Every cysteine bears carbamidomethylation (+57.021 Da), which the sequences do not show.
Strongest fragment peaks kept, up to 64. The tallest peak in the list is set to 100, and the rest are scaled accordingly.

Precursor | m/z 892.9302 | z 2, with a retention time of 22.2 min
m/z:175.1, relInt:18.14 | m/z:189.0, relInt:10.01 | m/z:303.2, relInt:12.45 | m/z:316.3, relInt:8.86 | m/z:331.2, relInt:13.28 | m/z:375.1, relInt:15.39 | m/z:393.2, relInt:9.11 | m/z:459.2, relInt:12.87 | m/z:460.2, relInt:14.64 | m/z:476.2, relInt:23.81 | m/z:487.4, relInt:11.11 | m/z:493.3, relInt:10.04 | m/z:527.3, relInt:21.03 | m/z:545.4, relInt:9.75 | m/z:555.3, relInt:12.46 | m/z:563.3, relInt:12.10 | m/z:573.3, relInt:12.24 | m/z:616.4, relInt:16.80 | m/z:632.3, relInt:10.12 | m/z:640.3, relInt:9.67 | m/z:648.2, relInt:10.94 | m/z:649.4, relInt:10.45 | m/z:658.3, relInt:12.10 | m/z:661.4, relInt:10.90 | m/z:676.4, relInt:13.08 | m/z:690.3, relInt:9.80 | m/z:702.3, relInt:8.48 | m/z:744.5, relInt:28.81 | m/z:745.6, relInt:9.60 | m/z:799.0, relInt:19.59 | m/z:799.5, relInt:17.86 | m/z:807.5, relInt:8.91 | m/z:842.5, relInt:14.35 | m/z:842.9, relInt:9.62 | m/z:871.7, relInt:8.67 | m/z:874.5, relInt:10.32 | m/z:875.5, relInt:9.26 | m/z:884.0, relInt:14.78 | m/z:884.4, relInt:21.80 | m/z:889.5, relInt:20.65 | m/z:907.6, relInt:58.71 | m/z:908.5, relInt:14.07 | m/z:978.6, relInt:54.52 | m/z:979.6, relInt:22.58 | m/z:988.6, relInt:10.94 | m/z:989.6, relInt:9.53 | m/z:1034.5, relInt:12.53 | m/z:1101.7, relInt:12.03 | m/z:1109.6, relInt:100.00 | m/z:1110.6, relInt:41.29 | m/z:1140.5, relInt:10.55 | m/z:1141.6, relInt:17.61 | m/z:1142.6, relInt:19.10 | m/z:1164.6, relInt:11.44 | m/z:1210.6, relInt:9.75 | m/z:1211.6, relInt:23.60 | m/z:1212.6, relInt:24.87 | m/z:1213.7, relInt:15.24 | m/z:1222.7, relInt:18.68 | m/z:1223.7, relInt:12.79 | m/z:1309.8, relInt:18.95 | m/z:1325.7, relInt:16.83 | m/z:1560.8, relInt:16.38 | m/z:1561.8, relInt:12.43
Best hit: TSGDDSIMAYQEAIKR
Chance of being right: 99%
Modified residues: none; Calculated mass: 1783.8411 Da; Precursor mass error: +2.7 ppm; Matched intensity: 54%; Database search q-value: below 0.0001; Species: Nitrosopumilus maritimus; Precursor neutral mass: 1783.846 Da; Residues the ladder does not order: G3-D5, A13-I14
Ions assigned: 175.1 = y(1) +R, 303.2 = y(2) +K, 487.4 = y(4) +AI, 616.4 = y(5) +E, 744.5 = y(6) +Q, 907.6 = y(7) +Y, 978.6 = y(8) +A, 1109.6 = y(9) +M, 555.3 = y(9)++, 1222.7 = y(10) +I, 1309.8 = y(11) +S, 799.0 = y(14)++ +GDD, 842.5 = y(15)++ +S, 189.0 = b(2) +TS, 476.2 = b(5) +GDD, 563.3 = b(6) +S, 676.4 = b(7) +I, 807.5 = b(8) +M, 658.3 = b(7)-H2O, 648.2 = a(7), 884.0 = parent-H2O++, 745.6 = y(6) isotope, 908.5 = y(7) isotope, 979.6 = y(8) isotope, 1110.6 = y(9) isotope, 1223.7 = y(10) isotope

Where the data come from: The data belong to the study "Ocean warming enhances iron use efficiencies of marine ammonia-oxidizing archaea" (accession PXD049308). Species of origin: Nitrosopumilus maritimus SCM1. Conditions of this sample: strain: SCM1; material: whole cells; medium: trace metal clean medium with 1 mM ammonia. The peptides come from proteins digested with trypsin. Instrument of acquisition: Orbitrap Fusion. Low-resolution MS/MS; allow 0.5 m/z on fragment masses.